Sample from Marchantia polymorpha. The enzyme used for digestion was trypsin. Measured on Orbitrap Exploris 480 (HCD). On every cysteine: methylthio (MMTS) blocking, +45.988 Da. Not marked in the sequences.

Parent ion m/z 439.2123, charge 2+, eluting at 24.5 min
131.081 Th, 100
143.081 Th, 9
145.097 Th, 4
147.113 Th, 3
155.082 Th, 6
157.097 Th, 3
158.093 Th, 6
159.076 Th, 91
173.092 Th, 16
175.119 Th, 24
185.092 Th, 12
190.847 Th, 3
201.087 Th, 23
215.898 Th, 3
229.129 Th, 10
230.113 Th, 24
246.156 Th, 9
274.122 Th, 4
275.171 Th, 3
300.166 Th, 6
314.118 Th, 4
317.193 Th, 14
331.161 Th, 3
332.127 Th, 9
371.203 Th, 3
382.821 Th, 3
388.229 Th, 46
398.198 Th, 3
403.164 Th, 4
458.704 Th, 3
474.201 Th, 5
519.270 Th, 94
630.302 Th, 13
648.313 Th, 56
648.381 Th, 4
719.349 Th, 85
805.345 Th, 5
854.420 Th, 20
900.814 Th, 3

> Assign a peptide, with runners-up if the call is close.
1. SAAEMAAAR (0.99)

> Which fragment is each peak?
y1 at 175.119, y2 at 246.156, y3 at 317.193, y4 at 388.229, y5 at 519.270, y6 at 648.313, y7 at 719.349, b2 at 159.076, b3 at 230.113, y1-17 at 158.093, y2-17 at 229.129, y3-17 at 300.166, y4-17 at 371.203, y6-18 at 630.302, a2 at 131.081, int. AA at 143.081, int. AE-28 at 173.092, int. AE at 201.087, int. MAA at 274.122, int. AEM-18 at 314.118, int. AEM at 332.127, int. AAEM at 403.164

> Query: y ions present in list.
y1, y2, y3, y4, y5, y6 and y7.